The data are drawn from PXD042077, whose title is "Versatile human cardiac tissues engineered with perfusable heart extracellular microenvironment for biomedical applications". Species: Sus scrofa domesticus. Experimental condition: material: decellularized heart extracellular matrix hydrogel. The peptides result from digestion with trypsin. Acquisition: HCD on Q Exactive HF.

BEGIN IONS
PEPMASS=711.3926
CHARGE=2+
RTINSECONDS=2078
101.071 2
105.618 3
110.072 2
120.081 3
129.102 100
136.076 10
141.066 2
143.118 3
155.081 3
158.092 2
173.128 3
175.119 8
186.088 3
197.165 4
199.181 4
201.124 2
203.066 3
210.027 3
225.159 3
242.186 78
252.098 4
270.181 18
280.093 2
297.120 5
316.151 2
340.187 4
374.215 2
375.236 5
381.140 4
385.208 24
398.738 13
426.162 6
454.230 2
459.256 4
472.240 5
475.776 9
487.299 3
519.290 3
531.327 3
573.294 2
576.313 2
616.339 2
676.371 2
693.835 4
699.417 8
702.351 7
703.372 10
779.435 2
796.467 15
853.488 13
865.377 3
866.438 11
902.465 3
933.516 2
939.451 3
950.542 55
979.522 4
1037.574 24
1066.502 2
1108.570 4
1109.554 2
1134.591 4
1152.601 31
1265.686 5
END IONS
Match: (cam)-VLDSPGPPAGVTVR
Confidence in the match: high
Modifications: carbamidomethylation on the N-terminus
Monoisotopic mass: 1420.7674 Da
Interpreted peaks: 129.102 -> a1, 242.186 -> a2, 950.542 -> y10, 1152.601 -> y12, 1037.574 -> y11, 385.208 -> b3, 270.181 -> b2, 796.467 -> y8, 398.738 -> y8^2, 853.488 -> y9, 475.776 -> y10^2, 699.417 -> y7, 175.119 -> y1, 472.240 -> b4, 375.236 -> y3, 1265.686 -> y13, 1134.591 -> y12-H2O, 203.066 -> int DS, 155.081 -> int PG, 531.327 -> y5, 173.128 -> int VT-CO, 519.290 -> y11^2, 933.516 -> y10-NH3, 454.230 -> b4-H2O, 779.435 -> y8-NH3, 201.124 -> int VT, 316.151 -> int LDS, 158.092 -> y1-NH3